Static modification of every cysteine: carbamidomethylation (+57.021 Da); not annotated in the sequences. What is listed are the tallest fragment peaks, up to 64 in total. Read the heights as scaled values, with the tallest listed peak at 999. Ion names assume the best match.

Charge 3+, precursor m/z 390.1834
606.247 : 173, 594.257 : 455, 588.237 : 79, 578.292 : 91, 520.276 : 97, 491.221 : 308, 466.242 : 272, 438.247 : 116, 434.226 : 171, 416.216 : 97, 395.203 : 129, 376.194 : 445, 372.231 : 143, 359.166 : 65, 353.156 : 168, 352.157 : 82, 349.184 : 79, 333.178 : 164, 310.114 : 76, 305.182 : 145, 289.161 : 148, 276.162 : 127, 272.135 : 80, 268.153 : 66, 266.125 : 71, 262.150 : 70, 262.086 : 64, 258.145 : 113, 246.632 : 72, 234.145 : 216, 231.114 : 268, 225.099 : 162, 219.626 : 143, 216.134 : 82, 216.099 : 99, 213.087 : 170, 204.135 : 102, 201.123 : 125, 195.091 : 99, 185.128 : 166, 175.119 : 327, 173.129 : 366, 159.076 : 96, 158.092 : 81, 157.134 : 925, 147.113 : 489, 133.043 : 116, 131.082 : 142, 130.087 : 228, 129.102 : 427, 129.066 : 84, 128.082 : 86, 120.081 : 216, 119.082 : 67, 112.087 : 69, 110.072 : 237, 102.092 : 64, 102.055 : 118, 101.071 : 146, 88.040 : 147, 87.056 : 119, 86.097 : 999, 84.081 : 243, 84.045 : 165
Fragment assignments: 175.119 y1 | 289.161 y2 | 376.194 y3 | 491.221 y4 | 606.247 y5 | 352.157 y6++ | 201.123 b2 | 395.203 b4 | 466.242 b5 | 158.092 y1-NH3 | 272.135 y2-NH3 | 359.166 y3-NH3 | 588.237 y5-H2O | 173.129 a2 | 438.247 a5 | 266.125 internal-HGA | 353.156 internal-SHGA | 86.097 immonium L/I | 87.056 immonium N | 88.040 immonium D | 110.072 immonium H | 112.087 immonium R-NH3
Sequences that fit:
#1 LSHGAPDDSNR, probability 99%
Molecular formula: C46H73N17O19
Calculated monoisotopic mass: 1167.5269 Da
Explained intensity: 39%
Bonds covered: 8 of 10
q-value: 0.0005
Species: Caenorhabditis elegans
Observed mass: 1167.528 Da
Stretches of unproven order: L1-S2, H3-G4

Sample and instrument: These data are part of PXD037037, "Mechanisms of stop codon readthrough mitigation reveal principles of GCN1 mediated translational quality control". The study covers Caenorhabditis elegans and Homo sapiens. The digesting enzyme was trypsin. Mass spectrometer Q Exactive HF, fragmentation HCD.